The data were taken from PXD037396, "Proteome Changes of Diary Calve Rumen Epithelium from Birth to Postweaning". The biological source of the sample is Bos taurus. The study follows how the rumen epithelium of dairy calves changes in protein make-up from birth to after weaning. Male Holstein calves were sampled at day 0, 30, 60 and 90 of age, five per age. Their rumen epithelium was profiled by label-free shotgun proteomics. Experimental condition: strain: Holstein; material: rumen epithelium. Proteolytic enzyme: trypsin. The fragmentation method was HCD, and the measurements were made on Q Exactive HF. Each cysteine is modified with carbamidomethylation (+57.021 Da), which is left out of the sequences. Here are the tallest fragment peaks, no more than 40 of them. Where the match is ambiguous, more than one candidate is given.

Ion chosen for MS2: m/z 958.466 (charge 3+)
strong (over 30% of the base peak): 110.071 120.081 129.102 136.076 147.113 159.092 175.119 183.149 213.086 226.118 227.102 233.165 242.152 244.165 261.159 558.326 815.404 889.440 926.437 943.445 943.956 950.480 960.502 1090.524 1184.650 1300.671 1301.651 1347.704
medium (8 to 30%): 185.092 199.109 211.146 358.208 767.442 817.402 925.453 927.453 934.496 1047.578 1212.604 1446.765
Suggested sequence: FILDGWHEMDSKNPLFQPCPSLNK (very likely)
Formula: C130H193N33O37S2 | Matched intensity: 40% | Bond coverage: 6 of 23 | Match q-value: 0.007
What each peak is: 110.071 = imm. H, 120.081 = imm. F, 129.102 = y_1-H2O, 147.113 = y_1, 159.092 = imm. W, 233.165 = a_2, 261.159 = b_2, 558.326 = y_5, 815.404 = y_7, 925.453 = y_8-H2O, 926.437 = y_8-NH3, 1090.524 = y_9, 1300.671 = y_11